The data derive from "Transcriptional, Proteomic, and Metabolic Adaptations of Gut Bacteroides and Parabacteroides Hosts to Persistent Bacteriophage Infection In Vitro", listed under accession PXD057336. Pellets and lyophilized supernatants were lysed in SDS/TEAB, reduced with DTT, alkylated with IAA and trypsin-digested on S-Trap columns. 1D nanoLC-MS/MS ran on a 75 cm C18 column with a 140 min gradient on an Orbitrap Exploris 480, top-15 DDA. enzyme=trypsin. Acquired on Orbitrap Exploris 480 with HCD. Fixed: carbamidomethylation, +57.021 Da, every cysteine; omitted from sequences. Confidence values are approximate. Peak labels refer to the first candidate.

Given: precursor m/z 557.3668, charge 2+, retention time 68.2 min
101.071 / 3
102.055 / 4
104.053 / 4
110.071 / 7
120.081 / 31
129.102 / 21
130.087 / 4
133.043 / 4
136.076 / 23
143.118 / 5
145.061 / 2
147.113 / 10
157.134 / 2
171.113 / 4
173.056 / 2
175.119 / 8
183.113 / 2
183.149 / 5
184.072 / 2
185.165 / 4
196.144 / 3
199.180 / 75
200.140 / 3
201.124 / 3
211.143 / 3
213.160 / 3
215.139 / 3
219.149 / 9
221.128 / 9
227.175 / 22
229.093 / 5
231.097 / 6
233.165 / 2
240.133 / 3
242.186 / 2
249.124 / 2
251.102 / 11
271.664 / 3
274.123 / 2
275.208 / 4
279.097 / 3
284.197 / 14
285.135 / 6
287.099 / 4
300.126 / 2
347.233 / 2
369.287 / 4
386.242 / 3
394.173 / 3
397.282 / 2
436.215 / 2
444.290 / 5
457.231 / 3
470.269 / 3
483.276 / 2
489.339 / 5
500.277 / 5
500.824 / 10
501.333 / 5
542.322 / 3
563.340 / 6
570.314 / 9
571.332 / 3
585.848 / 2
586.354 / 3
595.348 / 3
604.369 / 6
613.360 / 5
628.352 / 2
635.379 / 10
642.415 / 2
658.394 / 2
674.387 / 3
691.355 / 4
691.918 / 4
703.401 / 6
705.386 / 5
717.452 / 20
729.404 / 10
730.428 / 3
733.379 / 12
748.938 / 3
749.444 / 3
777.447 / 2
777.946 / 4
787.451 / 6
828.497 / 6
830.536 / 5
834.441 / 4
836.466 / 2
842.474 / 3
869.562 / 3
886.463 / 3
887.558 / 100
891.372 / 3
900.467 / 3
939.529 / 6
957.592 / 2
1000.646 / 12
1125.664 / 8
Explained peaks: {"y1": 147.11, "y2": 275.21, "y4": 489.34, "y5": 604.37, "y6": 717.45, "y7": 830.54, "y8": 887.56, "y9": 1000.65, "y9++": 500.82, "b2": 227.18, "b3": 284.20, "b4": 397.28, "y1-H2O": 129.10, "y1-NH3": 130.09, "y5-H2O": 586.35, "a2": 199.18, "a4": 369.29, "int. IG-CO": 143.12, "int. IG": 171.11, "int. TL": 215.14, "int. LK": 242.19}
Plausible peptides:
* IIGILDTLKK | confident
Mods: none | Elemental formula: C52H96N12O14 | Theoretical neutral mass: 1112.7169 Da | Matched intensity: 47%
Further peaks fit a co-eluting peptide: RNWLYPLTQNPAAK (3+), giving y4 386.24, b3 457.23, b4 570.31, b5 733.38, y8 842.47, y9 939.53